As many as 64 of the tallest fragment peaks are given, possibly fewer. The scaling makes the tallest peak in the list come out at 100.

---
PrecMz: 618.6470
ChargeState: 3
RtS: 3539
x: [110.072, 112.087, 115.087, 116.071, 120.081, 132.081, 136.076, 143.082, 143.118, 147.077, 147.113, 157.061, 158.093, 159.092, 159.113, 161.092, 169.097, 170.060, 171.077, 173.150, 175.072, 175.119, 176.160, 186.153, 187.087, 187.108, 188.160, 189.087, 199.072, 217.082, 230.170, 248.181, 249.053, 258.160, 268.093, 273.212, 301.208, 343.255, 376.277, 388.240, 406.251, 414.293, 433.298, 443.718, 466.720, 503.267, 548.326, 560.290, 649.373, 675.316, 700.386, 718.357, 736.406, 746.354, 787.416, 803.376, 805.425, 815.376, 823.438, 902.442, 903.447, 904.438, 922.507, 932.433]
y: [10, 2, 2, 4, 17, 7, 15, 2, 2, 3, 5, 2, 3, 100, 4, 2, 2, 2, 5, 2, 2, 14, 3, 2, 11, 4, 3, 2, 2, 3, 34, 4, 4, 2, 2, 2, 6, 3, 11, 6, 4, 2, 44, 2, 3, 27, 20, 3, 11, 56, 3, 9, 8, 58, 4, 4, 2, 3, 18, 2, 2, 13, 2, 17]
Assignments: W immonium = 159.092, b6 = 746.354, b5 = 675.316, y2 = 433.298, tag ion = 230.170, b3 = 503.267, y3 = 548.326, y6 = 823.438, b7 = 932.433, a7 = 904.438, y4 = 649.373, y1 = 376.277, a6 = 718.357, y5 = 736.406, b1 = 301.208, b2 = 388.240, internal ST-H2O = 171.077, internal VS-CO = 159.113, internal VS = 187.108, b4 = 560.290, internal TD = 217.082, internal SS-CO = 147.077, a1 = 273.212, internal ST = 189.087, internal TD-H2O = 199.072, y7 = 922.507, internal SS-H2O = 157.061, internal SS = 175.072, y6-H2O = 805.425, internal VS-H2O = 169.097, internal ST-CO = 161.092
Plausible peptides: {"(tmt)-ASN(deam)GDAWVSSTDGK(tmt)": "99%"}
Modifications: a TMT 6/10/11-plex tag on the N-terminus, deamidation on N3 and a TMT 6/10/11-plex tag on K14; Elemental formula: C73[13C]8H126N18[15N]2O29; Monoisotopic mass: 1852.9209 Da; Intensity explained: 76%; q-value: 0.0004; Organism: Drosophila melanogaster; Measured neutral mass: 1852.919 Da

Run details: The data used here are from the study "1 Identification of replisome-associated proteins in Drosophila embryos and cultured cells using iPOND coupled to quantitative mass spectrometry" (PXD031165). The sample comes from Drosophila melanogaster. Proteins were digested with trypsin. MS2 fragmentation method: HCD.